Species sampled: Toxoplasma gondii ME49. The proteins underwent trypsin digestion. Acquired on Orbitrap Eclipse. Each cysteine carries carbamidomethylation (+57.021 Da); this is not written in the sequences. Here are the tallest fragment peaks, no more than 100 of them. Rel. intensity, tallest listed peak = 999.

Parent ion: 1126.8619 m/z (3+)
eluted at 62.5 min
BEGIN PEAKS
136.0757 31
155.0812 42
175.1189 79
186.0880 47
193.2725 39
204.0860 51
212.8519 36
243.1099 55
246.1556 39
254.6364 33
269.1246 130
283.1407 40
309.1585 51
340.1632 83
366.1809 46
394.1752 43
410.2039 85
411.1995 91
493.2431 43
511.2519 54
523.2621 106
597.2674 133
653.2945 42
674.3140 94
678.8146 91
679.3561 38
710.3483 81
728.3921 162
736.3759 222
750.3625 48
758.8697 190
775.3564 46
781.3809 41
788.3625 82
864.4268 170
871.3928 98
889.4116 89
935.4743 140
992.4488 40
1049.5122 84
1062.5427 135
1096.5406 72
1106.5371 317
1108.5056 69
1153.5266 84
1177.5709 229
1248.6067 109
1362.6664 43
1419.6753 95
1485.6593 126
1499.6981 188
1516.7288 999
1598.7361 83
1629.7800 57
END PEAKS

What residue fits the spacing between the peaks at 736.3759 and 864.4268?
With a residue mass of 128.0586, glutamine (Q) matches the gap of 128.0509.

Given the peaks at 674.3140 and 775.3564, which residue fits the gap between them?
The gap is 101.0424, which matches threonine (T), residue mass 101.0477.

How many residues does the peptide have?
34 residues long.

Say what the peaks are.
175.1189 -> y1+ +R; 246.1556 -> y2+ +A; 523.2621 -> y4+ +YN; 679.3561 -> y6+ +GV; 736.3759 -> y7+ +G; 864.4268 -> y8+ +Q; 935.4743 -> y9+ +A; 1049.5122 -> y10+ +N; 1106.5371 -> y11+ +G; 1177.5709 -> y12+ +A; 1248.6067 -> y13+ +A; 1362.6664 -> y14+ +N; 1419.6753 -> y15+ +G; 710.3483 -> y15++; 1516.7288 -> y16+ +P; 758.8697 -> y16++; 674.3140 -> b6+; 775.3564 -> b7+ +T; 1153.5266 -> b10+ +YNT; 1499.6981 -> y16-NH3+; 750.3625 -> y16-NH3++; 155.0812 -> internal-PG; 186.0880 -> internal-GQ; 243.1099 -> internal-GGQ; 269.1246 -> internal-PGN; 283.1407 -> internal-PAGG; 309.1585 -> internal-PPN; 340.1632 -> internal-PGNA; 410.2039 -> internal-TPPN; 411.1995 -> internal-PAGGQ; 511.2519 -> internal-PPNTT; 136.0757 -> imm. Y

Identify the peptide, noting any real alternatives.
YTPPNTTYNTPAGGQGEIPGNAAGNAQGGVYNAR [0.98]

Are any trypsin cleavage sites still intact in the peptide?
No site was missed.